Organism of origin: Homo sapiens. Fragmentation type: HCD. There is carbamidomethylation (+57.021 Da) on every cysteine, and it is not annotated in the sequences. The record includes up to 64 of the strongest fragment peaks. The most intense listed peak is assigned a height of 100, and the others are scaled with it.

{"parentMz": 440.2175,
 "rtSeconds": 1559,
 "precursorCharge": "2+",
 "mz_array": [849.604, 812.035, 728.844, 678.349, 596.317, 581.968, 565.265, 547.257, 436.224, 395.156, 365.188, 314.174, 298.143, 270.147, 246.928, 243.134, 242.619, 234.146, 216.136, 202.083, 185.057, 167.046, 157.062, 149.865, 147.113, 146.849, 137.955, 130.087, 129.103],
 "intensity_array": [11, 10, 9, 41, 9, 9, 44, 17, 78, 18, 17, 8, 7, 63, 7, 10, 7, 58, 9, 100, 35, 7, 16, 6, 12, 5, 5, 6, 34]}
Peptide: SNIEAMSK 99%
Monoisotopic mass: 878.4168 Da
Precursor mass error: +4.2 ppm
Share of listed intensity explained: 72%
Cleavages seen: 6 of 7
Organism: Homo sapiens
Measured neutral mass: 878.420 Da
Identified fragments: y1 at 147.113; y2 at 234.146; y3 at 365.188; y4 at 436.224; y5 at 565.265; y6 at 678.349; b2 at 202.083; y1-18 at 129.103; y1-17 at 130.087; y2-18 at 216.136; y5-18 at 547.257; b2-17 at 185.057; b3-17 at 298.143; internal IE at 243.134; internal IEA at 314.174